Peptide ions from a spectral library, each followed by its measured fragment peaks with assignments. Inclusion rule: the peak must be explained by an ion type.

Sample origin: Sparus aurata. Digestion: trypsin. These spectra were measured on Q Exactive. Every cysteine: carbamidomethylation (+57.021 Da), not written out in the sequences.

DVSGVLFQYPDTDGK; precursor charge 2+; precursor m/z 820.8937
129.102	165	y1-H2O
147.112	102	y1
187.107	469	a2
204.135	87	y2
215.102	283	b2
244.129	260	int VSG
314.133	107	int PDT
341.144	325	b4-H2O
359.155	341	b4
420.208	227	y4
429.162	131	int PDTD
430.229	344	a5
458.221	214	b5
571.307	97	b6
614.275	157	y6-H2O
632.286	999	y6
795.349	397	y7
906.379	203	y8-NH3
1070.472	471	y9
1183.559	322	y10
Chance of being right: 99%